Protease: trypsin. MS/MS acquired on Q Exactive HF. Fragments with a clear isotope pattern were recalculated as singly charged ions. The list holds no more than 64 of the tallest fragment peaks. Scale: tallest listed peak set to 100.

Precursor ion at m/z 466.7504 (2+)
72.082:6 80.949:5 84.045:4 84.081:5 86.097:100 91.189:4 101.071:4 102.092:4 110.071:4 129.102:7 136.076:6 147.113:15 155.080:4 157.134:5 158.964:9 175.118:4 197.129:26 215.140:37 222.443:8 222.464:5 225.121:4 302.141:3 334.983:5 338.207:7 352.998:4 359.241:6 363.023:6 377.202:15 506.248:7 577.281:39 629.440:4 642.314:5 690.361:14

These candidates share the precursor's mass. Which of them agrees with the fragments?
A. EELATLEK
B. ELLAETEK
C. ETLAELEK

B, sequence ELLAETEK.

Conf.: 0.99
Labelled peaks: 84.045 (imm. E-18); 84.081 (imm. K-17); 86.097 (imm. L/I); 129.102 (y1-18); 147.113 (y1); 215.140 (a2); 225.121 (b2-18); 338.207 (b3-18); 377.202 (y3); 506.248 (y4); 577.281 (y5); 690.361 (y6)